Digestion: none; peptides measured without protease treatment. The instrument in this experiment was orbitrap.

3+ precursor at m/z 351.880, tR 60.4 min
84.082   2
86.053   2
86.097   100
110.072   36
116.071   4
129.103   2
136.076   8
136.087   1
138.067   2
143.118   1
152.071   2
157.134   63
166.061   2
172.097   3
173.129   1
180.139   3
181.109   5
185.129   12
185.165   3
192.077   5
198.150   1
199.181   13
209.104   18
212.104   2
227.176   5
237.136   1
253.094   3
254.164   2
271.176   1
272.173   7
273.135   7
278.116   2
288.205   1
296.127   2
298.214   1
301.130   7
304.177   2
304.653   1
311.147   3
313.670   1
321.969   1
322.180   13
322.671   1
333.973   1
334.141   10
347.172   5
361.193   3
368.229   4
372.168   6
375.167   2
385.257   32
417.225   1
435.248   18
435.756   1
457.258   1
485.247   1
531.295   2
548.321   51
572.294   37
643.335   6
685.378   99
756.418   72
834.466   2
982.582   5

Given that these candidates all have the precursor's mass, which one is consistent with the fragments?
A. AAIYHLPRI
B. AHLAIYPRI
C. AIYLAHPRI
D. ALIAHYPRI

Select D (ALIAHYPRI).

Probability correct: 0.99
Fragment assignments: 86.097 -> L/I immonium, 110.072 -> H immonium, 136.076 -> Y immonium, 157.134 -> a2, 181.109 -> internal AH-CO, 185.129 -> b2, 199.181 -> internal LI-CO, 209.104 -> internal AH, 227.176 -> internal LI, 254.164 -> internal PR, 271.176 -> y2-NH3, 273.135 -> internal HY-CO, 288.205 -> y2, 298.214 -> b3, 301.130 -> internal HY, 368.229 -> y3-NH3, 372.168 -> internal AHY, 385.257 -> y3, 417.225 -> internal YPR, 531.295 -> y4-NH3, 548.321 -> y4, 685.378 -> y5, 756.418 -> y6, 982.582 -> y8